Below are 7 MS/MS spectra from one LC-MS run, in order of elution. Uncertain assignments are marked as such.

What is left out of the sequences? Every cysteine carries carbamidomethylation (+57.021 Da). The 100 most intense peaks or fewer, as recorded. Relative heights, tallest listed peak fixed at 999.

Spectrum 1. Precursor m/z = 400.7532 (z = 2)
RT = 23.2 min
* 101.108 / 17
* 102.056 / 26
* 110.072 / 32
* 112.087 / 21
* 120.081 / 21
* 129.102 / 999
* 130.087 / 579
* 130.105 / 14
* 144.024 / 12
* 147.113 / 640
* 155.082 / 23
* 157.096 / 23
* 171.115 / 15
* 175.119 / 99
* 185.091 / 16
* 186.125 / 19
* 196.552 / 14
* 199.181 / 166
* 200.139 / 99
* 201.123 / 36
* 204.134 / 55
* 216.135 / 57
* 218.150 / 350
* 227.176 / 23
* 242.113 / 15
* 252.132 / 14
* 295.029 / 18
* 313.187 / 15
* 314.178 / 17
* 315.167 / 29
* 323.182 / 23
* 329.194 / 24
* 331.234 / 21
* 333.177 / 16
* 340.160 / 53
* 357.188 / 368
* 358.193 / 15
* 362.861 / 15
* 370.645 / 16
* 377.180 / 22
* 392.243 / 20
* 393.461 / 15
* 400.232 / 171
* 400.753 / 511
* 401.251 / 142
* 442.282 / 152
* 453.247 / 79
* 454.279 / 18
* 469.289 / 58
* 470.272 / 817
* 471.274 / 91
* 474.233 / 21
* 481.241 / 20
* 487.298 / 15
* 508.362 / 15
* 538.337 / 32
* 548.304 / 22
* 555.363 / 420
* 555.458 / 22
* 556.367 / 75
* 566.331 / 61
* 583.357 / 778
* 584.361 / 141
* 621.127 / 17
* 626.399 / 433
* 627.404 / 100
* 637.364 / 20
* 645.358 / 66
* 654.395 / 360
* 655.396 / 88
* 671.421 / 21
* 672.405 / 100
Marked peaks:
- y1+, 147.113
- y2+, 218.150
- y6+, 672.405
- b2+, 186.125
- b5+, 583.357
- b6+, 654.395
- y1-H2O+, 129.102
- y1-NH3+, 130.087
- y2-H2O+, 200.139
- y2-NH3+, 201.123
- b5-NH3+, 566.331
- b6-NH3+, 637.364
- a1+, 101.108
- a5+, 555.363
- a6+, 626.399
- precursor-NH3++, 392.243
- precursor++, 400.753
- y1-H2O+ 13C, 130.105
- precursor++ 13C, 401.251
- a5+ 13C, 556.367
- b5+ 13C, 584.361
- a6+ 13C, 627.404
- b6+ 13C, 655.396
Proposed peptide: KGNLK(ac)AK [unlikely]; or KGNK(ac)LAK [unlikely]; or (ac)-KGNLKAK [unlikely]; or RAEILAK [unlikely]

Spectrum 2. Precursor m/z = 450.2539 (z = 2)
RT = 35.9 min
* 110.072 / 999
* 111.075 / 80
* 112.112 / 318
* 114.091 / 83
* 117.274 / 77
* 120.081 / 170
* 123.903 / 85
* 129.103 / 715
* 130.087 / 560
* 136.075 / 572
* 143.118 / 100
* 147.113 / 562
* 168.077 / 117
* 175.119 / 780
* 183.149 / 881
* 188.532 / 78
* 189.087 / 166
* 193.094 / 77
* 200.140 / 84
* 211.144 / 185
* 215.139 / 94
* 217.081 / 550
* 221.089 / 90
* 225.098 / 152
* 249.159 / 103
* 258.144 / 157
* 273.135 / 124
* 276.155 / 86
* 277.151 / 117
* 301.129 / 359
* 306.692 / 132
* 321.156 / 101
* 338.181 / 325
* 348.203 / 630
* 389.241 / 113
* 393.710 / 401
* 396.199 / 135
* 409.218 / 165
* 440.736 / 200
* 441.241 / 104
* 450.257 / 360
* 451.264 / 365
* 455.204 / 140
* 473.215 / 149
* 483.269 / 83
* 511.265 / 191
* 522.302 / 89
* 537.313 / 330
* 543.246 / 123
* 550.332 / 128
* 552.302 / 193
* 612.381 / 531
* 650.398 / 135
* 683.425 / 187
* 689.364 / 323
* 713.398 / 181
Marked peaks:
- y1+, 147.113
- y2+, 276.155
- y3+, 389.241
- y4+, 552.302
- y5+, 689.364
- b2+, 211.144
- b3+, 348.203
- b4+, 511.265
- y1-H2O+, 129.103
- y1-NH3+, 130.087
- y2-H2O+, 258.144
- a1+, 112.112
- a2+, 183.149
- a4+, 483.269
- precursor++, 450.257
- internal HY-CO, 273.135
- internal HY, 301.129
- Imm-H, 110.072
- Imm-Y, 136.075
- Imm-H 13C, 111.075
Proposed peptide: (+26)-LAHYLEK [possible]

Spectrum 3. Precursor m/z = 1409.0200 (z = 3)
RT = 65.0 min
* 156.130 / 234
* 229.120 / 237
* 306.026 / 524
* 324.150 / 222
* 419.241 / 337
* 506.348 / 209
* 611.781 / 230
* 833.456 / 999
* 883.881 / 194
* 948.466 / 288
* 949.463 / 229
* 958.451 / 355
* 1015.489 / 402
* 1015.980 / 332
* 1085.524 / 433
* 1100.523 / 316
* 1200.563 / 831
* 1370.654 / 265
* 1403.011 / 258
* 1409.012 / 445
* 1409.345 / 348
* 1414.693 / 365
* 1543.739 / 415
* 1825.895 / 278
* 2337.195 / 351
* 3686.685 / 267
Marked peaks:
- y3+, 419.241
- y7+, 833.456
- y8+, 948.466
- y9+, 1085.524
- y10+, 1200.563
- y12+, 1414.693
- y13+, 1543.739
- y17++, 958.451
- y34++, 1825.895
- b2+, 229.120
- b14+, 1370.654
- precursor-H2O+++, 1403.011
- y8+ 13C, 949.463
Proposed peptide: DIDSGSPAEEAGLKNNDLVVAVN(deam)GESVETLDHDSVVEMIR [unlikely]; or DIDSGSPAEEAGLKN(deam)NDLVVAVNGESVETLDHDSVVEMIR [unlikely]; or DIDSGSPAEEAGLKNN(deam)DLVVAVNGESVETLDHDSVVEMIR [unlikely]; or DIDSGSPAEEAGLKNNDLVVAVNGESVETLDHDSVVEMIR with an M+1 precursor [unlikely]
Deamidation and a 13C precursor both add about 1 Da.

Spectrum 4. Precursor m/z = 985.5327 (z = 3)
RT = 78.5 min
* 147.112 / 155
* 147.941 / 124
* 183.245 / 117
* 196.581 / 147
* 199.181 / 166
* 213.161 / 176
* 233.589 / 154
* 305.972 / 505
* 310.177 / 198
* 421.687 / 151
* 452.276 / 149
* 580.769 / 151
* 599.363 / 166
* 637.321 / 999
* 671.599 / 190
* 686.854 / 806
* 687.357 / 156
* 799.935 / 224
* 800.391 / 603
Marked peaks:
- y1+, 147.112
- y2+, 310.177
- y8+, 800.391
- b14++, 637.321
- b15++, 686.854
- b17++, 799.935
- internal VL, 213.161
- b15++ 13C, 687.357
Proposed peptide: SSGASGGKIDNSVLVLIVGLSTVGAGAYAYK [possible]

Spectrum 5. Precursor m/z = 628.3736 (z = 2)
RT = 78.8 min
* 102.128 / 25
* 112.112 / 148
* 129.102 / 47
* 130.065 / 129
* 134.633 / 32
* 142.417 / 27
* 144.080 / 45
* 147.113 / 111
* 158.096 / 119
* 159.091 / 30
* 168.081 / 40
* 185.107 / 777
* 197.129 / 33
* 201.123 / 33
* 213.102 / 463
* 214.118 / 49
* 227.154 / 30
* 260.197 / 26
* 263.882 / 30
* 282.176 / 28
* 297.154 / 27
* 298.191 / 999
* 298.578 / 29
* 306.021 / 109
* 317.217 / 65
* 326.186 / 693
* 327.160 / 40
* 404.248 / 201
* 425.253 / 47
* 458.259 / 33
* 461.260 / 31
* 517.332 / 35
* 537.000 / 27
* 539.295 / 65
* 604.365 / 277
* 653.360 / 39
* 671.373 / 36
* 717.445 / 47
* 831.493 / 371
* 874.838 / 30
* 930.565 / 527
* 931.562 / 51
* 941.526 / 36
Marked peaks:
- y1+, 147.113
- y2+, 260.197
- y3+, 317.217
- y4+, 404.248
- y5+, 517.332
- y6+, 604.365
- y7+, 717.445
- y8+, 831.493
- y9+, 930.565
- b2+, 326.186
- b3+, 425.253
- b4+, 539.295
- y1-H2O+, 129.102
- a1+, 112.112
- a2+, 298.191
- internal IS, 201.123
- internal VN, 214.118
- Imm-W, 159.091
- y9+ 13C, 931.562
Proposed peptide: (+26)-IWVNISLSGIK [probable]

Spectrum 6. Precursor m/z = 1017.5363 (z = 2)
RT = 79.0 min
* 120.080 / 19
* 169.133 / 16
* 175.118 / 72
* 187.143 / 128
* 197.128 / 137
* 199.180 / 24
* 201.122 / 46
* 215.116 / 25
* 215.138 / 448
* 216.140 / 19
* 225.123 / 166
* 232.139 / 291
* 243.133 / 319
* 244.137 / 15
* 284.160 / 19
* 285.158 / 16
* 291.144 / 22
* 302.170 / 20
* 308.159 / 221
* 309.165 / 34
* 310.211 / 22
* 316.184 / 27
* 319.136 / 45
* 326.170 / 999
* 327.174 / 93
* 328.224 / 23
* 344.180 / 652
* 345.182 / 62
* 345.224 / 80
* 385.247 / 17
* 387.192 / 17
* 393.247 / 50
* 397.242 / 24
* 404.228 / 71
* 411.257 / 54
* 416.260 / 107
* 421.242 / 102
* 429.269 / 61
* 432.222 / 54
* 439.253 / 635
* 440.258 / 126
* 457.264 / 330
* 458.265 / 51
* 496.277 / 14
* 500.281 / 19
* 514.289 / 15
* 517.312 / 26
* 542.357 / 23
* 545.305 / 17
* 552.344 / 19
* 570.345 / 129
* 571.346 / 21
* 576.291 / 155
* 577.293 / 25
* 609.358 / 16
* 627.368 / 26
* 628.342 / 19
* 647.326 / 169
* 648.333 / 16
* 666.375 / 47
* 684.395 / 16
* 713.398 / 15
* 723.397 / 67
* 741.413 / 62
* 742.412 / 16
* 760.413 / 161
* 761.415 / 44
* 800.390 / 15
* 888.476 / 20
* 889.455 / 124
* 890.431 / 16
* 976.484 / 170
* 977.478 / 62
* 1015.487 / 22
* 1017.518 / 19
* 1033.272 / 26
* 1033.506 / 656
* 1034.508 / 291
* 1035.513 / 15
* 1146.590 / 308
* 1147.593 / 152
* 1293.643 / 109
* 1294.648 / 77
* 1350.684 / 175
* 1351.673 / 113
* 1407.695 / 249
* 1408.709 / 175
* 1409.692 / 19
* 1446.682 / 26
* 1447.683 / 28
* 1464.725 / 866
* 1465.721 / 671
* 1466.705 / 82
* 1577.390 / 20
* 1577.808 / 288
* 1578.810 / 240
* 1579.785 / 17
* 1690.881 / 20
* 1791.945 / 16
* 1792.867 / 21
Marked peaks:
- y1+, 175.118
- y2+, 232.139
- y3+, 345.224
- y4+, 416.260
- y5+, 576.291
- y6+, 647.326
- y7+, 760.413
- y8+, 889.455
- y9+, 976.484
- y10+, 1033.506
- y11+, 1146.590
- y12+, 1293.643
- y13+, 1350.684
- y14+, 1407.695
- y15+, 1464.725
- y16+, 1577.808
- y17+, 1690.881
- y18+, 1791.945
- b2+, 243.133
- b3+, 344.180
- b4+, 457.264
- b5+, 570.345
- b6+, 627.368
- b7+, 684.395
- b8+, 741.413
- b9+, 888.476
- y2-NH3+, 215.116
- y10-H2O+, 1015.487
- y15-NH3+, 1447.683
- b2-H2O+, 225.123
- b3-H2O+, 326.170
- b4-H2O+, 439.253
- b5-H2O+, 552.344
- b6-H2O+, 609.358
- b7-H2O+, 666.375
- b8-H2O+, 723.397
- a2+, 215.138
- a3+, 316.184
- a4+, 429.269
- internal ITI-H2O, 310.211
- internal GGGF, 319.136
- internal ITI, 328.224
- Imm-F, 120.080
- a2+ 13C, 216.140
- b2+ 13C, 244.137
- b3-H2O+ 13C, 327.174
- b3+ 13C, 345.182
- b4-H2O+ 13C, 440.258
- b4+ 13C, 458.265
- b5+ 13C, 571.346
- y5+ 13C, 577.293
- y6+ 13C, 648.333
- b8+ 13C, 742.412
- y7+ 13C, 761.415
- y10+ 13C, 1034.508
- y10+ 13C2, 1035.513
- y11+ 13C, 1147.593
- y12+ 13C, 1294.648
- y14+ 13C, 1408.709
- y15+ 13C, 1465.721
- y16+ 13C, 1578.810
Proposed peptide: (ac)-SITIIGGGFLGSELACALGR [probable]

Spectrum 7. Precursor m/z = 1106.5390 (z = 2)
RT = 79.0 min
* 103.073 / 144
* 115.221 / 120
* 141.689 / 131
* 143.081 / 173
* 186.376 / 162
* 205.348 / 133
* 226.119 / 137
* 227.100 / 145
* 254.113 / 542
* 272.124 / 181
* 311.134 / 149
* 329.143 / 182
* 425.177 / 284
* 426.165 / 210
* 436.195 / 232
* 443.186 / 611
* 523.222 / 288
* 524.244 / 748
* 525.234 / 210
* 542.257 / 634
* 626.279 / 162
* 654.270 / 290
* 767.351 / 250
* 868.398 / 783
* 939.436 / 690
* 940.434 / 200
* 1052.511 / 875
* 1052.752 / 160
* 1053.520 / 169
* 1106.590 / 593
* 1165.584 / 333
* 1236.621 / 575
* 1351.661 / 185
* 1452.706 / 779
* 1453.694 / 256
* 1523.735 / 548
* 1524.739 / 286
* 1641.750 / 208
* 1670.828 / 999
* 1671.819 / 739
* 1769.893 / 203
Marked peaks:
- y3+, 436.195
- y4+, 523.222
- y5+, 654.270
- y6+, 767.351
- y7+, 868.398
- y8+, 939.436
- y9+, 1052.511
- y10+, 1165.584
- y11+, 1236.621
- y12+, 1351.661
- y13+, 1452.706
- y14+, 1523.735
- y15+, 1670.828
- y16+, 1769.893
- b2+, 272.124
- b3+, 329.143
- b4+, 443.186
- b5+, 542.257
- b2-H2O+, 254.113
- b3-H2O+, 311.134
- b4-H2O+, 425.177
- b4-NH3+, 426.165
- b5-H2O+, 524.244
- b5-NH3+, 525.234
- y8+ 13C, 940.434
- y9+ 13C, 1053.520
- y14+ 13C, 1524.739
- y15+ 13C, 1671.819
Proposed peptide: (ac)-TQGNVFATDAILATLMSCTR [probable]

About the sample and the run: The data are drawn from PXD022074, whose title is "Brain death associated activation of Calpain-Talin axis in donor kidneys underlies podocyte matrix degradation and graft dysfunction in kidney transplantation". Sample: Homo sapiens. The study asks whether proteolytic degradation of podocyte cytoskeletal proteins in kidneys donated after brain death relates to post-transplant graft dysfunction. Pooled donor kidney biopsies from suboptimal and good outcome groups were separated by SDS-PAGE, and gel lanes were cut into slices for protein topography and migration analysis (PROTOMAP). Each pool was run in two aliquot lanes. The sample: run type: fraction series; material: kidney cortex biopsy, pooled; fraction: gel slice 11. Proteins were digested with trypsin. For these measurements the instrument was Q Exactive HF.